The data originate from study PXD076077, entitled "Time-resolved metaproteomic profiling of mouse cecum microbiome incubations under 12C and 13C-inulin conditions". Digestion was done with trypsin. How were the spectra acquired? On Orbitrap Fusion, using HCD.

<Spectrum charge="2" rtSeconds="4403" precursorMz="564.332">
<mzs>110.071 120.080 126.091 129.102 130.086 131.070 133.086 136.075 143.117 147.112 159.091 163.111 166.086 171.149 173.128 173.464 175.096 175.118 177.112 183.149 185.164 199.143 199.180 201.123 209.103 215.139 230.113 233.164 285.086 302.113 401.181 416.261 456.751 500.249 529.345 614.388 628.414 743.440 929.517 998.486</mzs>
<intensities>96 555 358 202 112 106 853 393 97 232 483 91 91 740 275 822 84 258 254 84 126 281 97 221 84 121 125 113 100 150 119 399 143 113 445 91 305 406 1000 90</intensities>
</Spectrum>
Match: VVWDVLGALR (confident)
Molecular formula: C53H86N14O13
Intensity explained: 45%
Bonds covered: 6 of 9
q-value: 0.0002
Peak assignments: 159.091 [immonium W] | 171.149 [a2] | 175.118 [y1] | 199.143 [b2] | 302.113 [WD internal] | 401.181 [VWD internal] | 416.261 [y4] | 456.751 [y8-NH3++] | 500.249 [b4] | 529.345 [y5] | 628.414 [y6] | 743.440 [y7] | 929.517 [y8]